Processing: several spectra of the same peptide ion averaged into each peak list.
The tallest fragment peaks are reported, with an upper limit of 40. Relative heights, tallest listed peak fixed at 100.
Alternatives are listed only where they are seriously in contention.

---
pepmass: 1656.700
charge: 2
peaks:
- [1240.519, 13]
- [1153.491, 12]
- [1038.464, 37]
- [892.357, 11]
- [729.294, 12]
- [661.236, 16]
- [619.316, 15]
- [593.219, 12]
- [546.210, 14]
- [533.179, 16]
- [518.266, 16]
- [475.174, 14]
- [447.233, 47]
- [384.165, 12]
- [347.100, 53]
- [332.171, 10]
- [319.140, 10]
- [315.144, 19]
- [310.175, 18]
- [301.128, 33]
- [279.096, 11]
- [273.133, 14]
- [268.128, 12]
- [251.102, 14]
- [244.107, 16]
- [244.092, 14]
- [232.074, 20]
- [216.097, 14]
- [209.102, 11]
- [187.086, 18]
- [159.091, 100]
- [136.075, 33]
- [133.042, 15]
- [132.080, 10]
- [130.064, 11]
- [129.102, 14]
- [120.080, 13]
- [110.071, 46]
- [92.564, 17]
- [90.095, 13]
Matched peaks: 110.071: immonium H, 120.080: immonium F, 129.102: y1-H2O, 133.042: immonium C(cam), 136.075: immonium Y, 159.091: immonium W, 209.102: int(AH), 216.097: int(NT), 232.074: int(C(cam)A), 244.107: int(GW), 251.102: int(DY-CO), 273.133: int(HY-CO), 279.096: int(DY), 301.128: int(HY), 310.175: y2, 315.144: b3, 347.100: int(C(cam)AD), 447.233: y3, 475.174: b4, 518.266: y4, 533.179: int(WC(cam)AD), 546.210: b5, 619.316: y5, 661.236: b6, 1038.464: y9, 1153.491: y10, 1240.519: y11
Peptide: AGWC(cam)ADYN(deam)EPTSFLNTMLSN(deam)SSMNTAHYK (confidence 0.55) / AGWC(cam)ADYNEPTSFLN(deam)TMLSN(deam)SSMNTAHYK (confidence 0.30)
From protein: Periplasmic oligopeptide-binding protein OppA (oppA, P23843)

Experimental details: The analysed material came from Escherichia coli. Ions fragmented via HCD.